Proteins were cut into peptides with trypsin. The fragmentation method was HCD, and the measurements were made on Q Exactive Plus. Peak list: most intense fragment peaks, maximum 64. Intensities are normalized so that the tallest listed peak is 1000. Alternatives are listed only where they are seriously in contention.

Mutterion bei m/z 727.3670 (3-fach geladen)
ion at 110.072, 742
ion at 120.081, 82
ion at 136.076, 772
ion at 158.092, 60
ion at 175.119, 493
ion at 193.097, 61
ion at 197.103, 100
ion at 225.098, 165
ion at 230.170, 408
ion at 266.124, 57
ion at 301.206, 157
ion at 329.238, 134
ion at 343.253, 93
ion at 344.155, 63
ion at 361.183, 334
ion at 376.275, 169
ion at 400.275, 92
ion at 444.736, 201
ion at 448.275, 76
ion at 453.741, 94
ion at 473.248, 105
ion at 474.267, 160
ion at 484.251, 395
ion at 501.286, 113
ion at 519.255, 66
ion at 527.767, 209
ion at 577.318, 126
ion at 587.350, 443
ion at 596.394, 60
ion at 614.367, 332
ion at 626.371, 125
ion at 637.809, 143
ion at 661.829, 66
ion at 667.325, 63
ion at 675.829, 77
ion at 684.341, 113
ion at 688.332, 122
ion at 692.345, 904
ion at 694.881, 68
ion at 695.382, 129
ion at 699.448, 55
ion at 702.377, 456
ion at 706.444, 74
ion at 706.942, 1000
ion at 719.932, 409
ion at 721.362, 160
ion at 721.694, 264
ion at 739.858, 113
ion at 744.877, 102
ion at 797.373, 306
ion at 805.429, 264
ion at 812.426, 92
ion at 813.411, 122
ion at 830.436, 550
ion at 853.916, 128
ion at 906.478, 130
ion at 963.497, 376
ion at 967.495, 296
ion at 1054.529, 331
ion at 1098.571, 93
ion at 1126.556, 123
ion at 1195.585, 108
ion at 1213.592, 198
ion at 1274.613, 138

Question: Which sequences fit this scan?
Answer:
#1 [TMT6plex]-AFEDITGYSHQDLIGER (99%)

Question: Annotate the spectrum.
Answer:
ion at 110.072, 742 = imm H
ion at 120.081, 82 = imm F
ion at 136.076, 772 = imm Y
ion at 158.092, 60 = y1-NH3+
ion at 175.119, 493 = y1+
ion at 193.097, 61 = n/a
ion at 197.103, 100 = internal-SH-CO
ion at 225.098, 165 = internal-SH
ion at 230.170, 408 = cleaved tag
ion at 266.124, 57 = internal-HQ
ion at 301.206, 157 = b1+
ion at 329.238, 134 = n/a
ion at 343.253, 93 = n/a
ion at 344.155, 63 = y3-NH3+
ion at 361.183, 334 = y3+
ion at 376.275, 169 = n/a
ion at 400.275, 92 = n/a
ion at 444.736, 201 = n/a
ion at 448.275, 76 = b2+
ion at 453.741, 94 = n/a
ion at 473.248, 105 = n/a
ion at 474.267, 160 = y4+
ion at 484.251, 395 = y8++
ion at 501.286, 113 = n/a
ion at 519.255, 66 = y9-NH3++
ion at 527.767, 209 = y9++
ion at 577.318, 126 = b3+
ion at 587.350, 443 = y5+
ion at 596.394, 60 = n/a
ion at 614.367, 332 = n/a
ion at 626.371, 125 = n/a
ion at 637.809, 143 = y11++
ion at 661.829, 66 = n/a
ion at 667.325, 63 = n/a
ion at 675.829, 77 = b10++
ion at 684.341, 113 = n/a
ion at 688.332, 122 = y12++
ion at 692.345, 904 = b4+
ion at 694.881, 68 = n/a
ion at 695.382, 129 = n/a
ion at 699.448, 55 = n/a
ion at 702.377, 456 = y6+
ion at 706.444, 74 = n/a
ion at 706.942, 1000 = n/a
ion at 719.932, 409 = n/a
ion at 721.362, 160 = parent-H2O+++
ion at 721.694, 264 = parent-NH3+++
ion at 739.858, 113 = b11++
ion at 744.877, 102 = y13++
ion at 797.373, 306 = b12++
ion at 805.429, 264 = b5+
ion at 812.426, 92 = y7-H2O+
ion at 813.411, 122 = y7-NH3+
ion at 830.436, 550 = y7+
ion at 853.916, 128 = b13++
ion at 906.478, 130 = b6+
ion at 963.497, 376 = b7+
ion at 967.495, 296 = y8+
ion at 1054.529, 331 = y9+
ion at 1098.571, 93 = a8+
ion at 1126.556, 123 = b8+
ion at 1195.585, 108 = b9-H2O+
ion at 1213.592, 198 = b9+
ion at 1274.613, 138 = y11+